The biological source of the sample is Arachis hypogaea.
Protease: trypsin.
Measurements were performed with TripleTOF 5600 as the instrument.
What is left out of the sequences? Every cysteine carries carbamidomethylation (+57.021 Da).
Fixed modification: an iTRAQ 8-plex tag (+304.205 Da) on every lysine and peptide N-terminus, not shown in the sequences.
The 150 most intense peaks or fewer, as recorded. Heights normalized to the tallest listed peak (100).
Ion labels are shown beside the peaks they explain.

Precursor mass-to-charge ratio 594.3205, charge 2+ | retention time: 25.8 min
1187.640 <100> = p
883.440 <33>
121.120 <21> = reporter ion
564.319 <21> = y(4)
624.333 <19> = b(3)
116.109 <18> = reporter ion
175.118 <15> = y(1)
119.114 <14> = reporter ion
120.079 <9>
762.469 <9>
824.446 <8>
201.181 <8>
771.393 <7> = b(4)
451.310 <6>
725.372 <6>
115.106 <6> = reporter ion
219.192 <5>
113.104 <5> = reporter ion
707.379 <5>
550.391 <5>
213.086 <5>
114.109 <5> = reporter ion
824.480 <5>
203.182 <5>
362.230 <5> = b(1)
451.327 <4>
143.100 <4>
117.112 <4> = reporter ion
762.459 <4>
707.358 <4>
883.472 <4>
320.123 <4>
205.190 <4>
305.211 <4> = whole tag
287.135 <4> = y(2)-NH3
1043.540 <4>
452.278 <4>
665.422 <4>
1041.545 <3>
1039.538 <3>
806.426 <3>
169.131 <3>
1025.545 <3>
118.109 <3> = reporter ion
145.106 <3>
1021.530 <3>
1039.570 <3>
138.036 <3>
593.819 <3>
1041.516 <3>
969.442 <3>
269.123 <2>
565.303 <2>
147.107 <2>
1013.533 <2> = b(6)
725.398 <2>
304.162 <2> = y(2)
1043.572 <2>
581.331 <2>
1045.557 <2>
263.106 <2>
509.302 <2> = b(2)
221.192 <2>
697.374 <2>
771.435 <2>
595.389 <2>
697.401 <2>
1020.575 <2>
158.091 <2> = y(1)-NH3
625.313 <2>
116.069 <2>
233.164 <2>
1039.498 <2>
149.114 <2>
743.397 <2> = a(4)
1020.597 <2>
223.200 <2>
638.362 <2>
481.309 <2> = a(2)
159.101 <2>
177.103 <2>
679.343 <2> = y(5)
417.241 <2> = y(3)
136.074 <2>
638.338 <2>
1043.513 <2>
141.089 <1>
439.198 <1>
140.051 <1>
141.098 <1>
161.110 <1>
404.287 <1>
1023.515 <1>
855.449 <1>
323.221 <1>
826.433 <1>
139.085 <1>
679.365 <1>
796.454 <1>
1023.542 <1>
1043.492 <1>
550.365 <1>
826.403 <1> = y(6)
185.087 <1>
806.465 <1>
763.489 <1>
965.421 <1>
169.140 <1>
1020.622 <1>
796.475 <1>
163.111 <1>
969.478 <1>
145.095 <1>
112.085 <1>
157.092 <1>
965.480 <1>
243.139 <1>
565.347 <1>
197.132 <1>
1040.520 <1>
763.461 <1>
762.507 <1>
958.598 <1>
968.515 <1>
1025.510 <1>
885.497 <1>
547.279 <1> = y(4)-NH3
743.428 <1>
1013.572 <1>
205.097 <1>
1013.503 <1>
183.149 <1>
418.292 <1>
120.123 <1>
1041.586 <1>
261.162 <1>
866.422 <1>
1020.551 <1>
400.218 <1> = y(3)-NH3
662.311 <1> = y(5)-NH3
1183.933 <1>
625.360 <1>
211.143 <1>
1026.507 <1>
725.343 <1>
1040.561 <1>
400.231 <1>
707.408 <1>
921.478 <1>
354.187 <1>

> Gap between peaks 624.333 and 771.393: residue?
With a residue mass of 147.068, phenylalanine (F) matches the gap of 147.060.

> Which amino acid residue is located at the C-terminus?
That is arginine (R).

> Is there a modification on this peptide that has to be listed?
No, none.

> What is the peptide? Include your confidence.
* GFDFIER	99%

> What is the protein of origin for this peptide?
Peroxidase (Ahy_B08g093731, A0A444Y6R0), residues 99 to 105; number of other genes with the same peptide: 1.

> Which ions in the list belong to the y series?
y1, y2, y3, y4, y5 and y6.